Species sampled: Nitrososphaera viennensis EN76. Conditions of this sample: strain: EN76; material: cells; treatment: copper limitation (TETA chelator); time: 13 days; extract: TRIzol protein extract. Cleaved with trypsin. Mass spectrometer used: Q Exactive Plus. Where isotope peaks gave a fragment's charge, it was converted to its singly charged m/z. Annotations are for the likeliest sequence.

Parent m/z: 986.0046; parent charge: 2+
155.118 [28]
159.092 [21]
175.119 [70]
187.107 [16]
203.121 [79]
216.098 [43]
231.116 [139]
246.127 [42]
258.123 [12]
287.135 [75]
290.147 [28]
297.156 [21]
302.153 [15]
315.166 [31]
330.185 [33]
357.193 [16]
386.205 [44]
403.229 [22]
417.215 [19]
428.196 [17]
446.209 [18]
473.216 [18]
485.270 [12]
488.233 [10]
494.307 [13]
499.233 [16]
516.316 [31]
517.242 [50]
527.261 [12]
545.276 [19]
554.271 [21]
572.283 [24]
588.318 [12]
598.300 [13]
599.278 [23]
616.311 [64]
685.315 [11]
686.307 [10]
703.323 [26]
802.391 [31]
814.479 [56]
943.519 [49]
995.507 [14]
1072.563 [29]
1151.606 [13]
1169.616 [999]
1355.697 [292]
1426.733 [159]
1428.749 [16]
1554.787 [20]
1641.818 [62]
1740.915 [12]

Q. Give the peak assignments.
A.
  175.12 y1 +R
  290.15 y2 +D
  403.23 y3 +I
  516.32 y4 +L
  814.48 y7 +GQI
  943.52 y8 +E
  1072.56 y9 +E
  1169.62 y10 +P
  1355.70 y11 +W
  1426.73 y12 +A
  1554.79 y13 +Q
  1641.82 y14 +S
  231.12 b2 +VM
  330.19 b3 +V
  417.22 b4 +S
  545.28 b5 +Q
  616.31 b6 +A
  802.39 b7 +W
  386.21 y3-NH3
  1151.61 y10-H2O
  527.26 b5-H2O
  598.30 b6-H2O
  203.12 a2
  588.32 a6
  187.11 VS internal
  216.10 SQ internal
  258.12 AW internal
  287.14 SQA internal
  297.16 VSQ-H2O internal
  315.17 VSQ internal
  446.21 MVSQ internal
  473.22 SQAW internal
  159.09 W immonium

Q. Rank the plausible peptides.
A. VMVSQAWPEEGQILIDR
Match confidence: very strong

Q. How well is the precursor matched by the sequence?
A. Since the calculated m/z is 986.0039, the error works out to +0.8 ppm.

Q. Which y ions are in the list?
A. y1, y2, y3, y4, y7, y8, y9, y10, y11, y12, y13 and y14.

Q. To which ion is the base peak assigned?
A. The ion y10 gives the peak at m/z 1169.616; it corresponds to the last 10 residues (PEEGQILIDR), charge 1+.

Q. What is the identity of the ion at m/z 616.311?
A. It is b6 at m/z 616.311: the first 6 residues (VMVSQA), charge 1+.